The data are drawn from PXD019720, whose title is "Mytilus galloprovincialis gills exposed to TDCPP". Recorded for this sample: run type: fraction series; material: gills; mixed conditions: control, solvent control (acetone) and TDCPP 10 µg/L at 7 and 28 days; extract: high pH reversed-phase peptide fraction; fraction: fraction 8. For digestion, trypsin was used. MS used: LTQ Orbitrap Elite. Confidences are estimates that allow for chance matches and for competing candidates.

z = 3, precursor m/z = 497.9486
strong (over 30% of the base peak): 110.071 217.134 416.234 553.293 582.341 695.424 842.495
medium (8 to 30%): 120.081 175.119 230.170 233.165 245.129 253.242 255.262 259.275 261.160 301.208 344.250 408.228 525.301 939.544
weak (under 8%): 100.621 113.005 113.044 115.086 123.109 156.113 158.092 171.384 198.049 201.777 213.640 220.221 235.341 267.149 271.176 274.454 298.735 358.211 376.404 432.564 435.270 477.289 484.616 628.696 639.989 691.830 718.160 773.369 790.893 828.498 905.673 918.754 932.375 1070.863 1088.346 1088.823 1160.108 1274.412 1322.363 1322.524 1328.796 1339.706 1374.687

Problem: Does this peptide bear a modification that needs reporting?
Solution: Yes. Modification(s): a TMT 6/10/11-plex tag on the N-terminus.

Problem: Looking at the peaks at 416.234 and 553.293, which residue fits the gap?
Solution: The residue matching the gap of 137.059 is histidine (H), residue mass 137.059.

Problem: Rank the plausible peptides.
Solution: (tmt)-ADHPFLFFIR
Estimated confidence: 99%
Next best: none close

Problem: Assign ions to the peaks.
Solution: 110.071 is imm H, 120.081 is imm F, 158.092 is y1-NH3, 175.119 is y1, 217.134 is internal PF-CO, 230.170 is tag ion, 233.165 is internal FL-CO, 245.129 is internal PF, 261.160 is internal FL, 271.176 is y2-NH3, 301.208 is b1, 358.211 is internal PFL, 408.228 is internal FLF, 416.234 is b2, 435.270 is y3, 525.301 is a3, 553.293 is b3, 582.341 is y4, 695.424 is y5, 842.495 is y6, 939.544 is y7

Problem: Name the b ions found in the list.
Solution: b1, b2 and b3.